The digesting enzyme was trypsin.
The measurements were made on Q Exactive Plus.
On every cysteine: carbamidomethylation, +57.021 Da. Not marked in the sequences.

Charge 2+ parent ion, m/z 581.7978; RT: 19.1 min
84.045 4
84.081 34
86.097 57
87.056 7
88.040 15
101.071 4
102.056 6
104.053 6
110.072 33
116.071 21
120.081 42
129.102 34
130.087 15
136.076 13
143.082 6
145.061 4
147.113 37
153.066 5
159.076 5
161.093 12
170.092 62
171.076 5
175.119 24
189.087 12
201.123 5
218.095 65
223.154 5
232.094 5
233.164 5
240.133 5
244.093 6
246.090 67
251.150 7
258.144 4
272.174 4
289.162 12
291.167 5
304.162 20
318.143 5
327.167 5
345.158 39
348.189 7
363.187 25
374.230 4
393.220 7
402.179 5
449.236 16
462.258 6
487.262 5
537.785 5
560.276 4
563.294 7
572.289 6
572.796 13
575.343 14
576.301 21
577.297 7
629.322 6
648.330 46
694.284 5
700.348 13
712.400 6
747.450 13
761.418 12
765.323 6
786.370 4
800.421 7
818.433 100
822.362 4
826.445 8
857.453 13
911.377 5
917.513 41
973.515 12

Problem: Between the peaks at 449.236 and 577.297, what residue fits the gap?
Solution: Measured gap 128.061 versus residue mass 128.059: a match to glutamine (Q).

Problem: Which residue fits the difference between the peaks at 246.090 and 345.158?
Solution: It works out to 99.068, which fits valine (V) (residue mass 99.068).

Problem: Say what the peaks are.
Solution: 147.113 y1 +K; 291.167 y3 +SG; 348.189 y4 +G; 449.236 y5 +T; 577.297 y6 +Q; 648.330 y7 +A; 761.418 y8 +I; 818.433 y9 +G; 917.513 y10 +V; 246.090 b2 +NM; 345.158 b3 +V; 402.179 b4 +G; 129.102 y1-H2O; 130.087 y1-NH3; 560.276 y6-NH3; 800.421 y9-H2O; 87.056 a1; 218.095 a2; 572.796 parent-H2O^2+; 145.061 GS internal; 159.076 TG internal; 84.045 Q-NH3 immonium; 84.081 K-NH3 immonium; 86.097 L/I immonium; 101.071 Q immonium; 104.053 M immonium

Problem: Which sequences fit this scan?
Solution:
* NMVGIAQTGSGK | 99%

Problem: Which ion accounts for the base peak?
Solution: The peak at m/z 818.433 is assigned to y9, which represents the last 9 residues (GIAQTGSGK), charge 1+.

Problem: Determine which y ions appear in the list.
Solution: y1, y3, y4, y5, y6, y7, y8, y9 and y10.

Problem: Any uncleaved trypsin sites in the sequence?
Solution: It has none.

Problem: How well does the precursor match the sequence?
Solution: theoretical_mz=581.7979; error=-0.1 ppm.